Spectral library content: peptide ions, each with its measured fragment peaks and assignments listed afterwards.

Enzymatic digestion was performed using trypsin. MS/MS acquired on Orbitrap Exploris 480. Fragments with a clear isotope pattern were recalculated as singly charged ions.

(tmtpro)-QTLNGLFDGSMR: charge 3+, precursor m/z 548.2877
120.0802[100] = Imm-F
155.0808[4]
175.1182[4] = y1
230.1692[5]
275.6656[5]
288.1323[5]
305.2132[14] = cleaved tag
388.2870[5]
418.2969[9]
419.2556[9]
433.2708[9] = b1
450.2108[14] = y4
451.3184[9]
452.2819[8]
489.3326[6]
516.2723[6]
516.3083[4] = b2-H2O
533.2980[17]
534.3173[13] = b2
539.3513[5]
565.2373[8] = y5
587.3803[4]
599.3483[7]
600.3524[14]
618.3749[6]
621.4229[11]
627.3032[4]
633.3612[4]
647.4022[3] = b3
661.3566[17]
676.4016[4]
712.3051[15] = y6
718.4748[4]
719.4783[8]
759.4361[8]
777.4467[5]
818.4655[12] = b5
882.4091[3] = y8
948.4811[6]
996.4514[5] = y9
Confidence in the match: 0.99

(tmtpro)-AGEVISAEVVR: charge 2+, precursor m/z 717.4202
116.0703[1]
156.0763[1]
175.1185[8] = y1
227.0742[3]
227.0850[2]
230.1696[4]
257.1601[2] = y2-NH3
373.2546[3] = y3
376.2510[3] = b1
387.1865[2]
404.2816[1]
422.2469[3]
519.3091[2]
562.3145[3] = b3
660.3651[1] = y6
661.3815[5] = b4
773.4518[2] = y7
774.4655[3] = b5
861.4973[2] = b6
872.5193[3] = y8
914.5233[2] = b7-H2O
1058.5811[4] = y10
1061.5752[4] = b8
1204.6595[3]
1256.6620[3]
1260.6819[7]
1273.6854[15]
1277.6986[100]
1306.6967[6]
1433.8239[49] = prec
Confidence in the match: 0.99

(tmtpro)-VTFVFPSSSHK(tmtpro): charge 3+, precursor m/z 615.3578
110.0709[21] = Imm-H
120.0804[100] = Imm-F
157.0967[3] = int(PS-CO)
185.0921[4] = int(PS)
227.0777[17]
230.1699[11]
254.1133[4]
305.2137[12] = cleaved tag
321.2078[3]
323.2243[6]
338.2079[5] = y3^2
348.1911[3] = int(TFV)
376.2869[4] = a1
388.2875[6]
404.2823[19] = b1
407.2314[3]
425.2400[5] = y5^2
451.3194[38] = y1
487.3190[5] = b2-H2O
505.3296[26] = b2
518.8428[3]
568.3808[4]
588.3776[49] = y2
624.4037[7] = a3
634.3880[8] = b3-H2O
652.3979[84] = b3
675.4115[9] = y3
723.4715[12] = a4
751.4662[73] = b4
762.4426[8] = y4
791.4052[4]
849.4733[10] = y5
898.5334[28] = b5
946.5259[65] = y6
1074.6571[4]
1093.5957[10] = y7
1439.7506[3]
1534.9460[7]
1688.0532[21]
1844.1804[19]
Confidence in the match: 0.99

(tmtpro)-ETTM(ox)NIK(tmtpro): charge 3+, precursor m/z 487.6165
167.0811[5]
183.1126[3]
198.0869[3]
200.1389[6]
217.0636[4]
227.0795[4]
230.1698[10]
262.0850[5] = int(M(ox)N)
305.2136[16] = cleaved tag
320.2244[3]
323.2244[13]
348.2560[6]
388.2867[9]
406.2613[3] = a1
417.2188[4]
434.2560[24] = b1
451.3188[100] = y1
517.2927[9] = b2-H2O
535.3034[20] = b2
564.4021[12] = y2
574.3145[3]
585.4457[3]
592.3243[9]
600.3294[23]
608.3560[4] = a3
618.3399[50] = b3-H2O
636.3499[27] = b3
661.4166[7] = y3-NH3
678.4445[11] = y3
719.3879[4] = b4-CH4SO
733.3676[19]
736.4138[4]
765.3753[10] = b4-H2O
780.5552[7]
782.5614[12]
783.3856[12] = b4
833.4301[7] = b5-CH4SO
869.5672[4]
897.4277[10] = b5
901.4922[4]
Confidence in the match: 0.99